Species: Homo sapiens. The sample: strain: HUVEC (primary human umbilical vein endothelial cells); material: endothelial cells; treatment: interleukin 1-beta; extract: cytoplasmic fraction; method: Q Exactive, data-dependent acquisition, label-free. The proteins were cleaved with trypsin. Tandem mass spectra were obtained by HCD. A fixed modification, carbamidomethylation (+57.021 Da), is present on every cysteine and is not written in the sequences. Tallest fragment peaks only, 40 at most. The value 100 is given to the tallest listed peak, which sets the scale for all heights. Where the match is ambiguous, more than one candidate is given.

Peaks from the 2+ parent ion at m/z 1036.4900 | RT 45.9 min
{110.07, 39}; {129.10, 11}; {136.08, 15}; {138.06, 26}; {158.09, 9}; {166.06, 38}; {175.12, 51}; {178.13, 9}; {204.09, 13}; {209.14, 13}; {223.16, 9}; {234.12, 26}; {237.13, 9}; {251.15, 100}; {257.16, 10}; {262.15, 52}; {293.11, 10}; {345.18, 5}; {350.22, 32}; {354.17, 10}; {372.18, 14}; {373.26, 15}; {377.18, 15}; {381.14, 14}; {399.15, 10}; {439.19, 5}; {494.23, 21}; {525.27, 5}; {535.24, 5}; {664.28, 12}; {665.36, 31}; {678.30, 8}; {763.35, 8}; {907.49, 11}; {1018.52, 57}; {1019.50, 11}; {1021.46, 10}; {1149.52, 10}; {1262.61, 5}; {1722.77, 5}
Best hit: IHVSDQELQSANASVDDSR as its M+1 isotope, 90%
Modifications: none | Molecular formula: C83H135N27O35 | Intensity explained: 48% | Cleavages seen: 8 of 18 | Protein's organism: Homo sapiens | Measured neutral mass: 2070.965 Da (M+1 peak) | Residues the ladder does not order: I1-H2, S4-L8, S10-A13, S14-D16
Peak identities:
175.12,y1+
262.15,y2+
377.18,y3+
678.30,y6+
1021.46,y10+
1149.52,y11+
251.15,b2+
350.22,b3+
158.09,y1-NH3+
223.16,a2+
209.14,internal HV-CO
237.13,internal HV
439.19,internal HVSD
110.07,imm(H)